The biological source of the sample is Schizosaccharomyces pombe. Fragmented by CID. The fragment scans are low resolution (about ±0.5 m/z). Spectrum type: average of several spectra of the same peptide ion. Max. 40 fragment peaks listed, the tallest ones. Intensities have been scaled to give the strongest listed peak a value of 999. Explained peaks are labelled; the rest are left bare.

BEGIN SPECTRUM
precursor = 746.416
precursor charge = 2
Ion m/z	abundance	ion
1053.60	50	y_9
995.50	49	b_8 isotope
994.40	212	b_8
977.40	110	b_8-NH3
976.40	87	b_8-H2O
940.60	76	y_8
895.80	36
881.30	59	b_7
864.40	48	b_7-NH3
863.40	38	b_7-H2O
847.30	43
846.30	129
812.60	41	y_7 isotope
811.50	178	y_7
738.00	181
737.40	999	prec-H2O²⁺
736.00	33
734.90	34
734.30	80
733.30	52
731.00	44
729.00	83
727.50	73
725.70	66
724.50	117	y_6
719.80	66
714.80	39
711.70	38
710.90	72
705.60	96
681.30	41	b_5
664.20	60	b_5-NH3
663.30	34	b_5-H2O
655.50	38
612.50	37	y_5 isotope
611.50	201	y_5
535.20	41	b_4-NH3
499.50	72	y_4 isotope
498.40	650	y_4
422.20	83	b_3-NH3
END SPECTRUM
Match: QYM(ox)LESLLPIIR (99%)
Modifications: oxidation on M3; Formula: C68H114N16O19S; Intensity explained: 73%; Bond coverage: 6 of 11; Protein's organism: Schizosaccharomyces pombe; Stretches of unproven order: Q1-M3, P9-R12